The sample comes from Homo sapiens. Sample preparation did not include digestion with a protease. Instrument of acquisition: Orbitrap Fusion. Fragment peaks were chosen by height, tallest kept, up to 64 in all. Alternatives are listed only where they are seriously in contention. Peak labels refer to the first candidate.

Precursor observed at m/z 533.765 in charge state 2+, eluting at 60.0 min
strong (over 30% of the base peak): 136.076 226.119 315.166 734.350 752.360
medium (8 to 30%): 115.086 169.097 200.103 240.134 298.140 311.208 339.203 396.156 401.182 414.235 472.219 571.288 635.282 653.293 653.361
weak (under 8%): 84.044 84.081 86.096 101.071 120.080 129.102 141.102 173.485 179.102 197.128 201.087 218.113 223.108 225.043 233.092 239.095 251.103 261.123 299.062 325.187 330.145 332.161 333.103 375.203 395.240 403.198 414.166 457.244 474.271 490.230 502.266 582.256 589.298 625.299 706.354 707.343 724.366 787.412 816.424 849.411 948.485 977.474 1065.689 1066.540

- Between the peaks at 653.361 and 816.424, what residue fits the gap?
  Measured gap 163.063 versus residue mass 163.063: a match to tyrosine (Y).

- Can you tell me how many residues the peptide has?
  Peptide length = 10 residues.

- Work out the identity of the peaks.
  218.11 → y2 +QA
315.17 → y3 +P
414.24 → y4 +V
653.36 → y7 +PAA
816.42 → y8 +Y
251.10 → b2 +YS
414.17 → b3 +Y
582.26 → b5 +PA
653.29 → b6 +A
752.36 → b7 +V
849.41 → b8 +P
977.47 → b9 +Q
200.10 → y2-H2O
201.09 → y2-NH3
298.14 → y3-NH3
233.09 → b2-H2O
396.16 → b3-H2O
635.28 → b6-H2O
734.35 → b7-H2O
223.11 → a2
625.30 → a6
724.37 → a7
141.10 → internal-PA-CO
169.10 → internal-PA
197.13 → internal-VP
226.12 → internal-PQ
240.13 → internal-PAA
261.12 → internal-YP
325.19 → internal-VPQ
332.16 → internal-YPA
339.20 → internal-PAAV
403.20 → internal-YPAA
84.04 → immonium Q-NH3
101.07 → immonium Q
136.08 → immonium Y

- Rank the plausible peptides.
  YSYPAAVPQA, probability 0.99

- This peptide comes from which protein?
  RNA-binding protein 38 (RBM38, Q9H0Z9), residues 205 to 214.